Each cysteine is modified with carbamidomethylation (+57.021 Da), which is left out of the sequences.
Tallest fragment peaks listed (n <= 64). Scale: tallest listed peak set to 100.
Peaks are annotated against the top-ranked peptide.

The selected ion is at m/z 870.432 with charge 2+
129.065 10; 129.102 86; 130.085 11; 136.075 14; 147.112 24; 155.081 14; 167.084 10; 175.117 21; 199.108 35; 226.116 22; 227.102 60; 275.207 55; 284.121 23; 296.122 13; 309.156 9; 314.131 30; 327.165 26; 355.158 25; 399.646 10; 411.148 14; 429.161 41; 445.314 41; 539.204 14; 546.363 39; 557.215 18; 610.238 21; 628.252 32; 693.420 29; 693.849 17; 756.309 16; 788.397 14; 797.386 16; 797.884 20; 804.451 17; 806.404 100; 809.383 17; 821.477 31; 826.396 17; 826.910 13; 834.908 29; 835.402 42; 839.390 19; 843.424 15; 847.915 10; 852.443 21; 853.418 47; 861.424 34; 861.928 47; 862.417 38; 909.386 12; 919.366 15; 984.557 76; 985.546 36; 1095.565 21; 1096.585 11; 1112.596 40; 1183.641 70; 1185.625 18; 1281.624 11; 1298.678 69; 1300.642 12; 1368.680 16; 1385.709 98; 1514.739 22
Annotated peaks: 147.112 y1 +K | 275.207 y2 +K | 445.314 y4 +GI | 546.363 y5 +T | 693.420 y6 +F | 821.477 y7 +Q | 984.557 y8 +Y | 1112.596 y9 +Q | 1183.641 y10 +A | 1298.678 y11 +D | 1385.709 y12 +S | 1514.739 y13 +E | 806.404 y14(2+) +P | 834.908 y15(2+) +G | 129.065 b2 +AG | 226.116 b3 +P | 355.158 b4 +E | 557.215 b6 +SD | 628.252 b7 +A | 756.309 b8 +Q | 919.366 b9 +Y | 797.386 b15(2+) | 129.102 y1-H2O | 130.085 y1-NH3 | 804.451 y7-NH3 | 1095.565 y9-NH3 | 1281.624 y11-NH3 | 1368.680 y12-NH3 | 797.884 y14-NH3(2+) | 826.396 y15-NH3(2+) | 539.204 b6-H2O | 610.238 b7-H2O | 327.165 a4 | 861.424 parent-H2O(2+) | 861.928 parent-NH3(2+) | 155.081 internal GP | 199.108 internal PE-CO | 227.102 internal PE | 284.121 internal GPE | 296.122 internal PES-H2O | 314.131 internal PES | 429.161 internal PESD | 136.075 Y immonium | 835.402 y15(2+) iso1
Assignment: AGPESDAQYQFTGIKK
ID confidence: 99%
Modified residues: none; Calculated monoisotopic mass: 1738.8526 Da; Explained intensity: 80%; Source protein: ATP synthase F(0) complex subunit k, mitochondrial (ATP5MK, Q96IX5); Protein's organism: Homo sapiens; Neutral mass: 1738.849 Da; Order not fixed by the main ion series: G13-I14

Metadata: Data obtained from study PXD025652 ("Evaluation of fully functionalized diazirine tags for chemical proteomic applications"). Species of origin: Homo sapiens. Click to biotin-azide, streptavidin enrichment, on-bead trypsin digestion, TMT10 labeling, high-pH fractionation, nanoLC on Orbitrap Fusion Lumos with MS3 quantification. The digest was prepared with trypsin. The instrument in this experiment was Orbitrap Fusion Lumos; ions were fragmented by HCD.